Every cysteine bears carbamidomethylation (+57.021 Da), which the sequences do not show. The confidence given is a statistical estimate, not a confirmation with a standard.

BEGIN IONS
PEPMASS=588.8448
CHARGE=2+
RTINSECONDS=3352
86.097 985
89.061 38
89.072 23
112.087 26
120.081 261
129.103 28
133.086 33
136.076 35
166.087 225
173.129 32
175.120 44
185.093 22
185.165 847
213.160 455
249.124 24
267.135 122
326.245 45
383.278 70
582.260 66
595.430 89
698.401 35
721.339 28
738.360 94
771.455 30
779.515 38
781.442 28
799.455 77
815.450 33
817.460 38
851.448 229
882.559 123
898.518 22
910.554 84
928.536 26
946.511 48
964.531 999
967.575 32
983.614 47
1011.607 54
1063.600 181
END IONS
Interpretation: IVLLRPSMTF 0.99
Mods: none; Chemical formula: C55H93N13O13S; Share of listed intensity explained: 89%; Bond coverage: 8 of 9; Source protein: Ubiquitin-like protease family profile domain-containing protein (FUG_LOCUS89284, A0A4E9DTP9); Taxon: Gibberella zeae; Termini: one end was not made by the enzyme; Order not shown by the fragments: P6-S7
What each peak is:
86.097 immonium L/I
112.087 immonium R-NH3
120.081 immonium F
166.087 y1
185.093 internal-PS
185.165 a2
213.160 b2
249.124 y2-H2O
267.135 y2
326.245 b3
383.278 internal-LLR
582.260 y5
595.430 b5
721.339 y6-NH3
738.360 y6
779.515 b7
851.448 y7
882.559 a8
910.554 b8
964.531 y8
983.614 a9
1011.607 b9
1063.600 y9

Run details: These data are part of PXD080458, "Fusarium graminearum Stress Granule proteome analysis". This sample is of Fusarium graminearum origin. Sample conditions: extract: stress granule-enriched fraction. Protease: trypsin. What were the spectra measured on? Q Exactive.